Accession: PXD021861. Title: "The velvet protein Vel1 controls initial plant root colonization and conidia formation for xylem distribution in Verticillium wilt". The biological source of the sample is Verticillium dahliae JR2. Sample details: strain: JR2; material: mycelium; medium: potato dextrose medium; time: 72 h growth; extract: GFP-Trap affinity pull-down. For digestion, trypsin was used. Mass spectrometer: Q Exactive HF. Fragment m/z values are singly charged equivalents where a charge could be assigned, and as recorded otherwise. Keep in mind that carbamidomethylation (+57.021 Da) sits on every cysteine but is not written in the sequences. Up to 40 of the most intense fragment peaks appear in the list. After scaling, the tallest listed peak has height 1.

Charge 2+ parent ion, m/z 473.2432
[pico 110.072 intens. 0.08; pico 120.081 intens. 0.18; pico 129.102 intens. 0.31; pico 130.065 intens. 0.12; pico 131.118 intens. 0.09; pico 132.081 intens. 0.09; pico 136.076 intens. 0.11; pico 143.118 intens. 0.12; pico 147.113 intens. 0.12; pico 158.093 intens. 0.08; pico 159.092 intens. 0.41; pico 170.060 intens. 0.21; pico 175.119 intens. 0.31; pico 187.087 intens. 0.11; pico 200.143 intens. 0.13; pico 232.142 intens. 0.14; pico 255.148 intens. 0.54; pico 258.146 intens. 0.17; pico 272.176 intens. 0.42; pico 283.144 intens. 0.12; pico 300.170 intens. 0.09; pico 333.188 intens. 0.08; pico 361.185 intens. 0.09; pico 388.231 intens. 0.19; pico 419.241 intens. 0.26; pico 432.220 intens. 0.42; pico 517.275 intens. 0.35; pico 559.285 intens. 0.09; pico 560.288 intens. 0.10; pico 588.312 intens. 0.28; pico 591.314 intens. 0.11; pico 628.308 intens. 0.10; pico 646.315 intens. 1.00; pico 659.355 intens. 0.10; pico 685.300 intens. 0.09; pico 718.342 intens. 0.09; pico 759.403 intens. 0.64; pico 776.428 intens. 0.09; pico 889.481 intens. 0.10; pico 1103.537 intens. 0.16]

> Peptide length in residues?
Length: 8 residues.

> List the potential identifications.
WLEEAAAR, probability 0.99

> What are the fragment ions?
646.315 = y6; 759.403 = y7; 272.176 = a2; 159.092 = immonium W; 517.275 = y5; 175.119 = y1; 388.231 = y4; 628.308 = y6-H2O; 300.170 = b2; 158.093 = y1-NH3